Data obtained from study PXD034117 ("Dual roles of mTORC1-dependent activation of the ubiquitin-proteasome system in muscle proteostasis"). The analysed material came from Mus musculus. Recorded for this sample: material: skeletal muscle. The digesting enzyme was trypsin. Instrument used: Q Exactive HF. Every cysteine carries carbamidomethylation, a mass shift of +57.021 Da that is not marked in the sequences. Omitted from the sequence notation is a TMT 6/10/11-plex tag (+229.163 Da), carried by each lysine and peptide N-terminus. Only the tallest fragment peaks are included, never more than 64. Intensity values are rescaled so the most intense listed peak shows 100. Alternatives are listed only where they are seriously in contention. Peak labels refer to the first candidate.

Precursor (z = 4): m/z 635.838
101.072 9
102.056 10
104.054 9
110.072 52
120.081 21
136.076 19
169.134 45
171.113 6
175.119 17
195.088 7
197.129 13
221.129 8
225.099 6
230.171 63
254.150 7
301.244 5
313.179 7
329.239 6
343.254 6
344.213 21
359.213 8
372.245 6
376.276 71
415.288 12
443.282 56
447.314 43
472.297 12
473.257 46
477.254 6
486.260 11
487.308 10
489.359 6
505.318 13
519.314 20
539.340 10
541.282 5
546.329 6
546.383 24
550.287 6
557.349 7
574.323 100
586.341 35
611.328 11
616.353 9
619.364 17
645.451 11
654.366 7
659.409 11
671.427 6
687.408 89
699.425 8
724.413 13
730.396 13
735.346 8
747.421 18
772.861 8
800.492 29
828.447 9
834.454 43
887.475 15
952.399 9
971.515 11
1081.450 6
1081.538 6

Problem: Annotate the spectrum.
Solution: Q immonium (101.072) | E immonium (102.056) | M immonium (104.054) | H immonium (110.072) | PV-CO internal (169.134) | PV internal (197.129) | HS internal (225.099) | intact tag (230.171) | PVG internal (254.150) | b1+ (344.213) | y1+ (376.276) | a2+ (415.288) | b2+ (443.282) | y6-H2O++ (477.254) | y6++ (486.260) | y2-H2O+ (487.308) | y2+ (505.318) | y8-H2O++ (541.282) | a3+ (546.329) | y8++ (550.287) | b3+ (574.323) | y3+ (619.364) | a4+ (659.409) | b4+ (687.408) | y4-NH3+ (730.396) | y12-H2O++ (735.346) | y4+ (747.421) | y13++ (772.861) | b5+ (800.492) | y5+ (834.454) | y6+ (971.515)

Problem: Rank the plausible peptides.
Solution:
1. NVMLLPVGSADDGAHSQNEK (prob. 0.99)

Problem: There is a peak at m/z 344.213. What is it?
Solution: Ion b1+ is the peak at m/z 344.213: the first residue (N), charge 1+.

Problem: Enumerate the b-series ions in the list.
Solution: b1, b2, b3, b4 and b5.

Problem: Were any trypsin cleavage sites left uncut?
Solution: No.

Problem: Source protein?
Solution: Cytosolic non-specific dipeptidase (Cndp2, Q9D1A2), residues 431 to 450.